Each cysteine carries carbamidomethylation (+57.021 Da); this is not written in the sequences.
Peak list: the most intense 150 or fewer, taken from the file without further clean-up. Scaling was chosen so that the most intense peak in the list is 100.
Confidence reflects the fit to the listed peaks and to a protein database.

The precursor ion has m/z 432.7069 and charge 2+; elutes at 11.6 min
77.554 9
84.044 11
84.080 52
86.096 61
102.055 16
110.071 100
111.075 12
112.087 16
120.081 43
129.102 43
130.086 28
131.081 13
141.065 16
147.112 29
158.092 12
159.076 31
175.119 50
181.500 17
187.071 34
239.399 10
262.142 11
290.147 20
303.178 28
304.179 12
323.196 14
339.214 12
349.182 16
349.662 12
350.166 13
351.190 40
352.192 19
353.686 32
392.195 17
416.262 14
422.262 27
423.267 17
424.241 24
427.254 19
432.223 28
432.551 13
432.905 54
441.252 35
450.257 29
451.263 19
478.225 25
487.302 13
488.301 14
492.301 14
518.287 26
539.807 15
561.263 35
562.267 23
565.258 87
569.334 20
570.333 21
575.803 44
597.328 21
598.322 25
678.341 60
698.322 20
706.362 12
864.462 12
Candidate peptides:
  GELSESSR: 99%
Elemental formula: C33H57N11O16; Backbone bonds with an ion: 5 of 7; Protein match: Uncharacterized protein (TGME49_217680, S8EUV4); Residues: 627-634; Organism: Toxoplasma gondii; Measured neutral mass: 863.399 Da; Order taken from the database: G1-E2
Marked peaks:
mz,ion
84.04,imm. E-H2O
86.10,imm. L/I
102.06,imm. E
112.09,imm. R-NH3
158.09,y1-NH3+
159.08,a2+
175.12,y1+
187.07,b2+
349.18,y3+
478.23,y4+
565.26,y5+
678.34,y6+
Likely also present: RGHVFHEEQR/3 at m/z 432.22, with y2+ 303.18, b3+ 351.19, y3+ 432.22, b4+ 450.26, y4+ 561.26, b5+ 597.33, y5+ 698.32

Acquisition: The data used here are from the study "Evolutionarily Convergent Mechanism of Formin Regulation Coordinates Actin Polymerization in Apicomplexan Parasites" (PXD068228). Material from Toxoplasma gondii ME49 was analysed. Conditions of this sample: strain: ME49; extract: in-gel tryptic digest. Peptides were generated by digestion with trypsin. Instrument | Orbitrap Eclipse.